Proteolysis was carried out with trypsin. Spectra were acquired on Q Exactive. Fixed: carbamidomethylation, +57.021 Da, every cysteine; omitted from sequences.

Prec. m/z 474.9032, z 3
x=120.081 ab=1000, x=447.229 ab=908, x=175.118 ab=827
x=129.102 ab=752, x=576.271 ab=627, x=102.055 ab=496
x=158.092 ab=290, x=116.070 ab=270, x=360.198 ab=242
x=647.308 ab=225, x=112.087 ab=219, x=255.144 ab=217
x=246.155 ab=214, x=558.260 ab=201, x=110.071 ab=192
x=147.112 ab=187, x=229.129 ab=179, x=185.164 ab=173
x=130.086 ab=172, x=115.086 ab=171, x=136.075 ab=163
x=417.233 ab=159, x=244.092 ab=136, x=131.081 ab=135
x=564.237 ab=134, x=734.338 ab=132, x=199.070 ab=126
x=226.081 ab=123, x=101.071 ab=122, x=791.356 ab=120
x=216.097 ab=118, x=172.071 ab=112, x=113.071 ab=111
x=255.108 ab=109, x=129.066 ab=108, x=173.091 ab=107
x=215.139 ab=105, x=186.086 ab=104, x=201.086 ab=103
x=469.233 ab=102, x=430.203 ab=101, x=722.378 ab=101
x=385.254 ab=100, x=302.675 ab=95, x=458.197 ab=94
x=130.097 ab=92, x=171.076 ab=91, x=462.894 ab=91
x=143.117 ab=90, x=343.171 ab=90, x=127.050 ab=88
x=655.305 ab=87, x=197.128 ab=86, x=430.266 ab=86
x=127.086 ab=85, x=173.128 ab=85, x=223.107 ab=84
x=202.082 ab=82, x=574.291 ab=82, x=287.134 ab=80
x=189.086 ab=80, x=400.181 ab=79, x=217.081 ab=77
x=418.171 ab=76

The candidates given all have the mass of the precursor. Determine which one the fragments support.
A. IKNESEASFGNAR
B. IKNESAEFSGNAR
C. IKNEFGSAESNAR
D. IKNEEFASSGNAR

C, peptide IKNEFGSAESNAR.

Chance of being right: 0.99
Annotated peaks: [(175.118, "y1"), (246.155, "y2"), (360.198, "y3"), (447.229, "y4"), (576.271, "y5"), (647.308, "y6"), (734.338, "y7"), (791.356, "y8"), (655.305, "y12^2"), (158.092, "y1-NH3"), (229.129, "y2-NH3"), (343.171, "y3-NH3"), (430.203, "y4-NH3"), (558.260, "y5-H2O"), (173.091, "int. AE-CO"), (186.086, "int. NA"), (189.086, "int. ES-CO"), (199.070, "int. ES-H2O"), (201.086, "int. AE"), (202.082, "int. SN"), (216.097, "int. GSA"), (217.081, "int. ES"), (226.081, "int. NE-H2O"), (244.092, "int. NE"), (102.055, "immonium E"), (112.087, "immonium R-NH3"), (120.081, "immonium F")]